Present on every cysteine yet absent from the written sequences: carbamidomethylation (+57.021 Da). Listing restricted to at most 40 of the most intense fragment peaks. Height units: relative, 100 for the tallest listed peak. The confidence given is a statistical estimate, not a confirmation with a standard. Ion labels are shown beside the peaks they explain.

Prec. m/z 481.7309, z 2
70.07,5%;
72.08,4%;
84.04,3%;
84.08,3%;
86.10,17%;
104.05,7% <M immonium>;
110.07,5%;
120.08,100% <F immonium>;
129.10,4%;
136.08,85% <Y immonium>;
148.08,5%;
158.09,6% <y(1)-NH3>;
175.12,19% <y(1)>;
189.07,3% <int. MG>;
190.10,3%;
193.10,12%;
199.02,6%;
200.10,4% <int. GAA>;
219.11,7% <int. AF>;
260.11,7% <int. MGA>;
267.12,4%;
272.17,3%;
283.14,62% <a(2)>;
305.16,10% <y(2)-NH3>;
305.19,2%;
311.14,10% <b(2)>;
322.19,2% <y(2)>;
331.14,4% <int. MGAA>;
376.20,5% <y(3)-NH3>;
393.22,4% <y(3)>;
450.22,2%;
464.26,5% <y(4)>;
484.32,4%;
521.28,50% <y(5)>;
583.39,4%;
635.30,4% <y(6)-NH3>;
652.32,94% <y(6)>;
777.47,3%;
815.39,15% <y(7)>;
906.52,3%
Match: FYMGAAFR (near certain, 99%)
Modifications: none
Chemical formula: C46H63N11O10S
Error: -0.8 ppm
Bonds covered: 7 of 7
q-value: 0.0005
Precursor neutral mass: 961.447 Da
Stretches of unproven order: none

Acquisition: Derived from Rattus norvegicus. Sample conditions: method: nanoLC-MS/MS, data-dependent acquisition, label-free. Enzymatic digestion was performed using trypsin.